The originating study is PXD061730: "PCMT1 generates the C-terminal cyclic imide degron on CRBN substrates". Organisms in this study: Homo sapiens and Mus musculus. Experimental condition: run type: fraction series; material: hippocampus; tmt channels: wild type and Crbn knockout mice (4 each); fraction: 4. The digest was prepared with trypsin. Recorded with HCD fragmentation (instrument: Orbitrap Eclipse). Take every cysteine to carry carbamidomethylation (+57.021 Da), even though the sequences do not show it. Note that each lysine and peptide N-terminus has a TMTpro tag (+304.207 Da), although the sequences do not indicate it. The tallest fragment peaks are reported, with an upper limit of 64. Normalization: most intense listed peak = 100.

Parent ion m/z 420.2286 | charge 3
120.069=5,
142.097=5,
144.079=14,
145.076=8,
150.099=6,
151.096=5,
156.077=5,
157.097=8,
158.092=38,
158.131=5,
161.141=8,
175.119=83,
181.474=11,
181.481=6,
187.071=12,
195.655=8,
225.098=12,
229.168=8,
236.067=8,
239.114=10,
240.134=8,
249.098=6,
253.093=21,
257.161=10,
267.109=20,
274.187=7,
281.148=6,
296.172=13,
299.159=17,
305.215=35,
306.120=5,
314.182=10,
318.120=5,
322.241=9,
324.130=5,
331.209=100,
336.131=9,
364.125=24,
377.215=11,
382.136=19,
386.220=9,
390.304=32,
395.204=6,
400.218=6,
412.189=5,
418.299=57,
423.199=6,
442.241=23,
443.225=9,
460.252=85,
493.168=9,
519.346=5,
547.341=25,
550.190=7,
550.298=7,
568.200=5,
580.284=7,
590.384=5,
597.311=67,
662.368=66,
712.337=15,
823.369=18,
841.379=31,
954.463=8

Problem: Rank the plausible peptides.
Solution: IEN(deam)HEGVR
Estimated confidence: very strong
Competing matches: n/a

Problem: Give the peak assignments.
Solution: internal GV = 157.097 | y1-NH3 = 158.092 | y1 = 175.119 | internal EG = 187.071 | internal N(deam)H-CO = 225.098 | internal HE-CO = 239.114 | internal HE-H2O = 249.098 | internal N(deam)H = 253.093 | y2-NH3 = 257.161 | internal HE = 267.109 | y2 = 274.187 | y5^2 = 299.159 | whole tag = 305.215 | internal HEG-H2O = 306.120 | y3-NH3 = 314.182 | internal HEG = 324.130 | y3 = 331.209 | internal EN(deam)H-H2O = 364.125 | internal EN(deam)H = 382.136 | a1 = 390.304 | b4^2 = 400.218 | y7-H2O^2 = 412.189 | b1 = 418.299 | internal HEGV = 423.199 | y4-H2O = 442.241 | y4-NH3 = 443.225 | y4 = 460.252 | a2 = 519.346 | b2 = 547.341 | y5-NH3 = 580.284 | y5 = 597.311 | b3 = 662.368 | y6 = 712.337 | y7-H2O = 823.369 | y7 = 841.379

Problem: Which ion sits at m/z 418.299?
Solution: Peak m/z 418.299 -> b1: the first residue (I), charge 1+.

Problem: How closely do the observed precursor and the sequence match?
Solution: m/z (calc) = 420.2285; error = +0.1 ppm.